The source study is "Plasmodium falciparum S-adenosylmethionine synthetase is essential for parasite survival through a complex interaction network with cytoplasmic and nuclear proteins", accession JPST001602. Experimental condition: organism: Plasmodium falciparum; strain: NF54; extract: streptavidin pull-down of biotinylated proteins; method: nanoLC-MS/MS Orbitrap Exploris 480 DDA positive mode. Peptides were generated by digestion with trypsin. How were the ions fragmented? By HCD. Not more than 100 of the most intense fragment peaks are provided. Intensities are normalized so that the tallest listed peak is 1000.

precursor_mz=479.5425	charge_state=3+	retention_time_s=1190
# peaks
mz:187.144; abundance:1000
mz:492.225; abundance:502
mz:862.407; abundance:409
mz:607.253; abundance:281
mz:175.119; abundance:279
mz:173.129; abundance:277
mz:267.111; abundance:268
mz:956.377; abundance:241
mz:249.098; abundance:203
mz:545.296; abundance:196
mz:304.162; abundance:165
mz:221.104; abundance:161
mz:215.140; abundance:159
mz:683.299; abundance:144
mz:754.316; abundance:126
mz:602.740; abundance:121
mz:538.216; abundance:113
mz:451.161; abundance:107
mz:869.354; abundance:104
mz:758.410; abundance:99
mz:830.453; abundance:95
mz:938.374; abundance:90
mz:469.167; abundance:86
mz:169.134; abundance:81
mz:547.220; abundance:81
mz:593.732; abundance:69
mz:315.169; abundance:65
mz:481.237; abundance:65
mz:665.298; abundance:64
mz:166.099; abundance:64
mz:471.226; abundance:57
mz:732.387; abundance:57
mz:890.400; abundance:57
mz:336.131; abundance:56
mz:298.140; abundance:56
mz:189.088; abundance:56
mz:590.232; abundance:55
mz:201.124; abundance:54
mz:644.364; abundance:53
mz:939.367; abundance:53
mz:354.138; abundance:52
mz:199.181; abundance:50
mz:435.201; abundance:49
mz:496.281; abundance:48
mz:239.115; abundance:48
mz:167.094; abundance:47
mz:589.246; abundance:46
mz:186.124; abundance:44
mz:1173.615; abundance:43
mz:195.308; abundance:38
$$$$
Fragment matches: 175.119: y1, 304.162: y2, 435.201: y3, 492.225: y4, 607.253: y5, 754.316: y6, 869.354: y7, 956.377: y8, 547.220: y9^2, 215.140: b2, 481.237: b4, 683.299: b6, 589.246: y5-H2O, 590.232: y5-NH3, 938.374: y8-H2O, 939.367: y8-NH3, 538.216: y9-H2O^2, 602.740: y10-H2O^2, 665.298: b6-H2O, 187.144: a2, 239.115: EH-CO internal, 249.098: EH-H2O internal, 267.111: EH internal, 336.131: EHS-H2O internal, 354.138: EHS internal, 451.161: FDGM internal, 469.167: EHSD internal
Top candidate: TIEHSDFDGMER
Confidence in the match: almost certain
Modified residues: none; Theoretical neutral mass: 1435.6038 Da; Error: +1.3 ppm; Cleavages seen: 10 of 11; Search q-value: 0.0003